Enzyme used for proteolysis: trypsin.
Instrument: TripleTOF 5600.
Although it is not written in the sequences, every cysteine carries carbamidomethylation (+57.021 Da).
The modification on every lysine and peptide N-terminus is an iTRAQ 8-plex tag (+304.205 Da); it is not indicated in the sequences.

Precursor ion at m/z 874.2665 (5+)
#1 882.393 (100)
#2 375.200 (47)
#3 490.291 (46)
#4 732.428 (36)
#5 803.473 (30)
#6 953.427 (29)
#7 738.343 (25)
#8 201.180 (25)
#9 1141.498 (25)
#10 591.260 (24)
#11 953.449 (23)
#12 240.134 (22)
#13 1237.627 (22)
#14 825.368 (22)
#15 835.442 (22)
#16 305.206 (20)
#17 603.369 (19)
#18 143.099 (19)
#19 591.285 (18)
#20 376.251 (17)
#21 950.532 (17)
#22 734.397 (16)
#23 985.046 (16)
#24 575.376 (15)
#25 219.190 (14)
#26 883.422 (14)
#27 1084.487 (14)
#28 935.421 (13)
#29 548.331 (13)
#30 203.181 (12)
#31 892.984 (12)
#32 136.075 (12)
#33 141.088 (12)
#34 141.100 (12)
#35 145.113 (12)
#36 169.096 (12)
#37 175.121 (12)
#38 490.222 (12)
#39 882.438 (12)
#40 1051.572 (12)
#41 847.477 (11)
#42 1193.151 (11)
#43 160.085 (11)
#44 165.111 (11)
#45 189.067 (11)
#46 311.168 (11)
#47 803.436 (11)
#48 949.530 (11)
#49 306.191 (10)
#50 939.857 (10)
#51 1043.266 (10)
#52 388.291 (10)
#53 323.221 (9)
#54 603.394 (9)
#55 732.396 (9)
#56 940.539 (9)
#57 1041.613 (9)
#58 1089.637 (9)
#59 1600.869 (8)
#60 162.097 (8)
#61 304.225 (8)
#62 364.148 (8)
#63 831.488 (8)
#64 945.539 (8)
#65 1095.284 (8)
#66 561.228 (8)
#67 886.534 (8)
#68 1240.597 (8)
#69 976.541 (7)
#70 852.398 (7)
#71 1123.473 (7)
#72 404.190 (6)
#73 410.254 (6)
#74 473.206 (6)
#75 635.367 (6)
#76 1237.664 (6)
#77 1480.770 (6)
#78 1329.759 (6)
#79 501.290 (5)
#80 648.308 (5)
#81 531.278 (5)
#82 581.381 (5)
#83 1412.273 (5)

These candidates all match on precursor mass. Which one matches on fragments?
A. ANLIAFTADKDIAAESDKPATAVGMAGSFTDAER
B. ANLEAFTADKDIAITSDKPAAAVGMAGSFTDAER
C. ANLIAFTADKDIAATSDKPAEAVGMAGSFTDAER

B, i.e. ANLEAFTADKDIAITSDKPAAAVGMAGSFTDAER.

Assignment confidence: confident
Ion assignments:
ion	m/z
y1	175.121
y3	375.200
y4	490.222
y6	738.343
y7	825.368
y8	882.393
y9	953.427
y10	1084.487
y11	1141.498
b1	376.251
b2	490.291
b3	603.369
b4	732.428
b6	950.532
b7	1051.572
b9	1237.627
b11++	892.984
b12++	949.530
b13++	985.046
b17++	1193.151
b18+++	939.857
b22+++	1043.266
b24+++	1095.284
y4-NH3	473.206
y7-H2O++	404.190
y9-H2O	935.421
y11-H2O	1123.473
b12-H2O++	940.539
b13-NH3++	976.541
a3	575.376
internal PA	169.096
internal PAA	240.134
internal SDK	635.367
internal ADKD	734.397